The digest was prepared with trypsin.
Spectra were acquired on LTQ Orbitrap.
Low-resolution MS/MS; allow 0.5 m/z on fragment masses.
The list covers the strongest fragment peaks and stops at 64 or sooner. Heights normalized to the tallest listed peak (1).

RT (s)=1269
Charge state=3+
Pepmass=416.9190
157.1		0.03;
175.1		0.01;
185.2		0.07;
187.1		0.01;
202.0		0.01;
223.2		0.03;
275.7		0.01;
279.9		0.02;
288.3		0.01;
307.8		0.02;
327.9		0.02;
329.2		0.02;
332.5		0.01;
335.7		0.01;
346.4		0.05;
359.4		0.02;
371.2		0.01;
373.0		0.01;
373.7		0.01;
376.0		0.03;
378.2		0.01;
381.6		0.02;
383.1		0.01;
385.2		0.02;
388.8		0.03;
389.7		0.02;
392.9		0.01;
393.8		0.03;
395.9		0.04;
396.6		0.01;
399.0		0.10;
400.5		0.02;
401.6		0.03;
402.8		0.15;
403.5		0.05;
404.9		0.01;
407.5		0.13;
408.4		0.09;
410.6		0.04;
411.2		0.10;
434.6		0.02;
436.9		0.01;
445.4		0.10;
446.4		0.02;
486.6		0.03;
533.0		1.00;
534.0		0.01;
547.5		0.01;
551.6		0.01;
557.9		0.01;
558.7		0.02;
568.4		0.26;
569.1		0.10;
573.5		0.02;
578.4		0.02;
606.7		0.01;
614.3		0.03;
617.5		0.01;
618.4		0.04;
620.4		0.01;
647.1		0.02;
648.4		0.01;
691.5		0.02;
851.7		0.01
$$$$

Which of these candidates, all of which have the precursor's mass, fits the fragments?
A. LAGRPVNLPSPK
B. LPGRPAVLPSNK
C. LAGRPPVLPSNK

Result: C, LAGRPPVLPSNK. Ion types: b and y; matched: 8 for A, 10 for B and 14 for C.

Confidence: confident
Explained peaks: y4 at 445.4, y4^2+ at 223.2, y10^2+ at 533.0, y11^2+ at 568.4, b2 at 185.2, b7 at 691.5, b7^2+ at 346.4, b8^2+ at 402.8, b8-18^2+ at 393.8, a2 at 157.1, p-18^3+ at 411.2, y4 13C at 446.4